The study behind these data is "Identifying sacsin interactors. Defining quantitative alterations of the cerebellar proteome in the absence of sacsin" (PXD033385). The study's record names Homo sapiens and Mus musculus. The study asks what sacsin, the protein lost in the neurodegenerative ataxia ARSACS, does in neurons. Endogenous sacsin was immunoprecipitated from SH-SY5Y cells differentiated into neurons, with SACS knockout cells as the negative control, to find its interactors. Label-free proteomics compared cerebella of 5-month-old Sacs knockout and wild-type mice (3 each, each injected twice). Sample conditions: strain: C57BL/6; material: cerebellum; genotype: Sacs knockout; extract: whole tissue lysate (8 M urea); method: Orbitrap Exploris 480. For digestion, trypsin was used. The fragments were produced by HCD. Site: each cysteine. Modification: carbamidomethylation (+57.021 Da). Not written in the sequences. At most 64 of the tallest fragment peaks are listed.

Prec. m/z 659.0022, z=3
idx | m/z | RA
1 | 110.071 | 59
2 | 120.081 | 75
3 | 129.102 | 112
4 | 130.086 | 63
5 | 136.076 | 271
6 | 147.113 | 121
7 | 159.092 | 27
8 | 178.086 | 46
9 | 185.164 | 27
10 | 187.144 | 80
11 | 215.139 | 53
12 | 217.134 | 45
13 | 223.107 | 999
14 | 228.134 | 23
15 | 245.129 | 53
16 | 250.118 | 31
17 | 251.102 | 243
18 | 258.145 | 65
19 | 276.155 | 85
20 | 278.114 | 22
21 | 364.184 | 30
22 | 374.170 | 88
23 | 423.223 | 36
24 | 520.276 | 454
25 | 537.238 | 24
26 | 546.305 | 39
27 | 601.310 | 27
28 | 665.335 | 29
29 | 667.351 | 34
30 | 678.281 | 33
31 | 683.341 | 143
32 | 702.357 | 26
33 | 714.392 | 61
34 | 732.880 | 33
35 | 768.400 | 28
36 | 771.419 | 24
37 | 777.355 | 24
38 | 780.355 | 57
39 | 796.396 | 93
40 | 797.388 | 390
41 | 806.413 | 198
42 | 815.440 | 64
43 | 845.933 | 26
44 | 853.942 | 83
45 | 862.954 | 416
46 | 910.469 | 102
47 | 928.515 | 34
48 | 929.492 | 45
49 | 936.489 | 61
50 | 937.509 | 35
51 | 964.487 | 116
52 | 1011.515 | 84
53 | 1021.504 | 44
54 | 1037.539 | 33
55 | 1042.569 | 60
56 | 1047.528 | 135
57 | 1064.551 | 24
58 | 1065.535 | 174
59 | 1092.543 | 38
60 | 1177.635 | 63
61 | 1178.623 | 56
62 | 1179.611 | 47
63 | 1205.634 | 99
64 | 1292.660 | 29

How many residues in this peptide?
It has 16 residues.

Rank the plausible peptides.
SYLFREPATINYPFEK
Estimated probability: 0.99

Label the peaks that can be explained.
a2 = 223.107; y4 = 520.276; y14++ = 862.954; y6 = 797.388; immonium Y = 136.076; b2 = 251.102; y13++ = 806.413; b9 = 1065.535; y5 = 683.341; b9-H2O = 1047.528; y1 = 147.113; b8 = 964.487; y1-H2O = 129.102; y7 = 910.469; b6 = 796.396; PFE internal = 374.170; y2 = 276.155; y8 = 1011.515; y14-H2O++ = 853.942; TI-CO internal = 187.144; immonium F = 120.081; y2-H2O = 258.145; y1-NH3 = 130.086; a8 = 936.489; y6-NH3 = 780.355; b10 = 1178.623; PF internal = 245.129; TI internal = 215.139; y10 = 1179.611; PF-CO internal = 217.134; LFRE internal = 546.305; y3 = 423.223; b5 = 667.351; a9 = 1037.539; y12++ = 732.880; NY-CO internal = 250.118; b3 = 364.184; b11 = 1292.660; y5-H2O = 665.335; a6 = 768.400; YPFE internal = 537.238; y9-H2O = 1064.551; IN internal = 228.134; NY internal = 278.114

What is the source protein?
NADH dehydrogenase [ubiquinone] iron-sulfur protein 8, mitochondrial (NDUFS8, O00217, Homo sapiens), residues 73 to 88 (shared; other genes: 1).